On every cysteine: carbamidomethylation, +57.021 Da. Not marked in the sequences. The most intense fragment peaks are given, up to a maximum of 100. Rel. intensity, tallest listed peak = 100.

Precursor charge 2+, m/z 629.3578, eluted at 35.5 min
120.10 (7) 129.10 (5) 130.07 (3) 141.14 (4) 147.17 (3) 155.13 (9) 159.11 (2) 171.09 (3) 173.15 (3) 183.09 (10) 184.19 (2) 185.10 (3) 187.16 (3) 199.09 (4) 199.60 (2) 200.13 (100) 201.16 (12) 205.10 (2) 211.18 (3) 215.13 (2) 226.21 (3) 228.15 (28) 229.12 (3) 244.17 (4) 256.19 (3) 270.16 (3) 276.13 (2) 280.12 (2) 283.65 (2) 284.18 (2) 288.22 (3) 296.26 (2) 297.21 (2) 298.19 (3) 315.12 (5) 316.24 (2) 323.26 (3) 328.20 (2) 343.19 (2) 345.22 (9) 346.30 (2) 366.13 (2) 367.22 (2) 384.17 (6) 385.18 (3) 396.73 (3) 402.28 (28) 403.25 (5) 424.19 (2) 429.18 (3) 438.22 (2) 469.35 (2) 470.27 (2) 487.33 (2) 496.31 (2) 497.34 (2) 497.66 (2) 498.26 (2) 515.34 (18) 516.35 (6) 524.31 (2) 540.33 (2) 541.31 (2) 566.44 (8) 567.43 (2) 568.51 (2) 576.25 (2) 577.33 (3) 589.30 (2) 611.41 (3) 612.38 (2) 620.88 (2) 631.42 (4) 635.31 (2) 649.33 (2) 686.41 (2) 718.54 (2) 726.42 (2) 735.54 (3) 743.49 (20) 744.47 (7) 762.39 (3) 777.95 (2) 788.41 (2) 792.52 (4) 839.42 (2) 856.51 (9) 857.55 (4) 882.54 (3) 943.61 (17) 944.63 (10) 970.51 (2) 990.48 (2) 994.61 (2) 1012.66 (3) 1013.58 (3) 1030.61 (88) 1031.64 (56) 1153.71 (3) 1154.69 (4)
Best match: NISSLLDIGPTK
Confidence in the match: very strong
Modified residues: none; Chemical formula: C55H96N14O19; Calculated mass: 1256.6976 Da; Precursor error: +2.7 ppm; Matched intensity: 65%; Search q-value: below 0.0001; Species: Nitrosopumilus maritimus; Measured neutral mass: 1256.701 Da; Order not shown by the fragments: N1-I2, S4-L5, L6-G9, P10-T11
Ion assignments: 147.17 y1 | 345.22 y3 | 743.49 y7 | 943.61 y9 | 1030.61 y10 | 228.15 b2 | 315.12 b3 | 129.10 y1-H2O | 1012.66 y10-H2O | 211.18 b2-NH3 | 297.21 b3-H2O | 298.19 b3-NH3 | 498.26 b5-NH3 | 611.41 b6-NH3 | 200.13 a2 | 402.28 y4 or b4 | 515.34 b5 or y5 | 856.51 y8 or b8 | 744.47 y7 M+1 | 944.63 y9 M+1 | 1031.64 y10 M+1

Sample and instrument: The sample derives from Nitrosopumilus maritimus SCM1. Recorded for this sample: strain: SCM1; material: whole cells; medium: trace metal clean medium with 1 mM ammonia. Protease: trypsin. The data come from Orbitrap Fusion. Expect fragment mass errors of up to 0.5 m/z.